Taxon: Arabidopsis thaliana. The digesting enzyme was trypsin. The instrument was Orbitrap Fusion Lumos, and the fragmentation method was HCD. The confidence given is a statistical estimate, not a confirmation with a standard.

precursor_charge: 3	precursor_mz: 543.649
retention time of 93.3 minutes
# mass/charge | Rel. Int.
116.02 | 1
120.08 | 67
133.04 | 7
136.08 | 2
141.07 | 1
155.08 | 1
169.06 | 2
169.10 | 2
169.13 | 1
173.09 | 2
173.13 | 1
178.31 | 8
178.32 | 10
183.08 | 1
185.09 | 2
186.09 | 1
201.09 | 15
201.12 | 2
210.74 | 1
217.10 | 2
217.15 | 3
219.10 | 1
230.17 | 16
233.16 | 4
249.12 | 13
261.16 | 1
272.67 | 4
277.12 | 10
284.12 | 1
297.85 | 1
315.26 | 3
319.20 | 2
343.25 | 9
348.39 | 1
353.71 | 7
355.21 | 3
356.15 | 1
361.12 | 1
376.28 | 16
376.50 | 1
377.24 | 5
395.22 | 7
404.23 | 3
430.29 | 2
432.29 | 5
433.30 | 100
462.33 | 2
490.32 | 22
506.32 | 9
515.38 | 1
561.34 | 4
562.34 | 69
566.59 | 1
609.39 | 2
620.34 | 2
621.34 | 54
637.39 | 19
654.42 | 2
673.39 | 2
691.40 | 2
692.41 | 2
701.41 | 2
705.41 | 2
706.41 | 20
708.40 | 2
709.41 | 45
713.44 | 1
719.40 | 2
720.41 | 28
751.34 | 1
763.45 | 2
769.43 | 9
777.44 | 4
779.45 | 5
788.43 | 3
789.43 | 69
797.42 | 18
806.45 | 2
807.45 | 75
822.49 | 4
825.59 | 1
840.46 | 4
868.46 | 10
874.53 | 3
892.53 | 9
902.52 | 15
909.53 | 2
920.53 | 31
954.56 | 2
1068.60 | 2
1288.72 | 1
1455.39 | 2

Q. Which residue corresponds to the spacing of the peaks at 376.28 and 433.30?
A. Difference 57.02, in line with glycine (G) (residue mass 57.02).

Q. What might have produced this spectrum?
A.
* (tmt)-LYDVSLFEGK(tmt)	secure, 99%

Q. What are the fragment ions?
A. 433.30 y2+; 807.45 b5+; 562.34 y3+; 789.43 b5-H2O+; 120.08 immonium F; 621.34 b3+; 709.41 y4+; 920.53 b6+; 720.41 b4+; 376.28 y1+; 230.17 cleaved tag; 902.52 b6-H2O+; 249.12 internal-FE-CO; 277.12 internal-FE; 892.53 a6+; 343.25 b1+; 506.32 b2+; 779.45 a5+; 272.67 y3-H2O++; 822.49 y5+; 233.16 internal-LF-CO; 355.21 y4++; 315.26 a1+; 217.15 y2++; 136.08 immonium Y; 691.40 y4-H2O+; 201.12 internal-SL; 692.41 a4+; 909.53 y6+; 173.13 internal-SL-CO; 261.16 internal-LF